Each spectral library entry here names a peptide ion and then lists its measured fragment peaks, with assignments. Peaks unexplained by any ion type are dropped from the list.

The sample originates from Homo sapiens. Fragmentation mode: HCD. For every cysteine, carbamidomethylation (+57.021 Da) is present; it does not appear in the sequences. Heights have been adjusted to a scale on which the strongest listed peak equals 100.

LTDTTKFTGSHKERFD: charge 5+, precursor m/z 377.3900
110.072	21 <imm(H)>
120.081	40 <imm(F)>
187.143	18 <a_2+>
189.086	32 <int TD-CO>
199.070	6 <int TD-H2O>
215.139	5 <b_2+>
217.081	28 <int TD>
230.149	15 <int TK>
339.165	5 <y_5-NH3++>
347.678	7 <y_5++>
416.207	38 <y_6++>
437.212	7 <y_3+>
451.224	14 <y_11+++>
459.723	15 <y_7++>
484.912	19 <y_12+++>
488.233	35 <y_8++>
518.593	56 <y_13+++>
518.927	65 <y_13+++ isotope>
529.749	8 <y_9-H2O++>
538.757	70 <y_9++>
556.935	65 <y_14+++>
566.257	40 <y_4+>
603.289	20 <y_10-H2O++>
612.291	100 <y_10++>
667.338	6 <y_11-H2O++>
676.336	41 <y_11++>
694.346	45 <y_5+>
726.862	19 <y_12++>
1076.498	6 <y_9+>
Match confidence: confident, 99%

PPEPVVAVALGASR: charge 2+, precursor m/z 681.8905
158.092	4 <y_1-NH3+>
169.133	16 <int PV-CO>
175.119	8 <y_1+>
185.130	4 <int AL>
195.113	16 <b_2+>
197.129	21 <int PV>
199.107	7 <int PE-CO>
227.102	24 <int PE>
296.161	7 <a_3+>
296.196	7 <int PVV>
324.156	43 <b_3+>
372.194	25 <y_4-H2O+>
373.188	4 <y_4-NH3+>
390.209	13 <y_4+>
485.275	19 <y_5-H2O+>
520.322	26 <y_11++>
537.342	5 <int PVVAVA>
574.330	20 <y_6+>
619.344	4 <b_6+>
633.374	13 <y_13++>
673.396	23 <y_7+>
744.440	45 <y_8+>
843.501	33 <y_9+>
1039.626	100 <y_11+>
1168.662	21 <y_12+>
1265.713	18 <y_13+>
Match confidence: confident, 99%